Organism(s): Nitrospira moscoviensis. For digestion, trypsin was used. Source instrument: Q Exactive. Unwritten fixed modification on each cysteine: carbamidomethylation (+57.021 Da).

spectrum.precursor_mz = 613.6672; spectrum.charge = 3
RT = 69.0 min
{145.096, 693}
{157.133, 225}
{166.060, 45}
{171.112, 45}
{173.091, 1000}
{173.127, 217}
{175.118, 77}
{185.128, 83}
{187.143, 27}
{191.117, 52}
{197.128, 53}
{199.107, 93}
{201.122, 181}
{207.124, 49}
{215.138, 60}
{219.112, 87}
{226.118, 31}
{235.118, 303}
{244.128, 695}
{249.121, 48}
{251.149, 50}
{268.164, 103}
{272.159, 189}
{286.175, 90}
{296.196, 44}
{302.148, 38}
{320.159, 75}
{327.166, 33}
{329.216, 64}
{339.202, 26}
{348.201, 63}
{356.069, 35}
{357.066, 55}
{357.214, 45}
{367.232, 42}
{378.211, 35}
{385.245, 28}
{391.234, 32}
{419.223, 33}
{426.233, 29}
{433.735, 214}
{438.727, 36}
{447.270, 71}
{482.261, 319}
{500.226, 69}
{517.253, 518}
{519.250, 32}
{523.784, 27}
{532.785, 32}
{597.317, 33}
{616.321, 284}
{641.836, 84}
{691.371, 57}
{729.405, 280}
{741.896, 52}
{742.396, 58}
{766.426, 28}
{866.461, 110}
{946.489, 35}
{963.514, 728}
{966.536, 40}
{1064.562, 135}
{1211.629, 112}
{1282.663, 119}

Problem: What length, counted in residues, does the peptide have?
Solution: Residue count: 17.

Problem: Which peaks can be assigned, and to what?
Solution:
y1 +R	175.118
y4 +PMN	517.253
y5 +V	616.321
y6 +L	729.405
y7 +H	866.461
y7^2	433.735
y8 +P	963.514
y8^2	482.261
y9 +T	1064.562
y9^2	532.785
y10 +F	1211.629
y11 +A	1282.663
y11^2	641.836
y12^2 +V	691.371
y13^2 +T	741.896
b2 +TA	173.091
b3 +A	244.128
b4 +I	357.214
y4-NH3	500.226
y8-NH3	946.489
y9-H2O^2	523.784
y10-H2O^2	597.317
b3-H2O	226.118
b4-H2O	339.202
a2	145.096
a4	329.216
AI-CO internal	157.133
VA internal	171.112
TV-CO internal	173.127
AI internal	185.128
IT-CO internal	187.143
AF-CO internal	191.117
VP internal	197.128
TP internal	199.107
TV internal	201.122
PH-CO internal	207.124
IT internal	215.138
AF internal	219.112
PH internal	235.118
FT internal	249.121
HL internal	251.149
AIT-H2O internal	268.164
TVA internal	272.159
AIT internal	286.175
AFT-H2O internal	302.148
AFT internal	320.159
PHL internal	348.201
AITV internal	385.245
PHLV internal	447.270
y13^2+i	742.396

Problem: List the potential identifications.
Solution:
  TAAITVAFTPHLVPMNR (99%)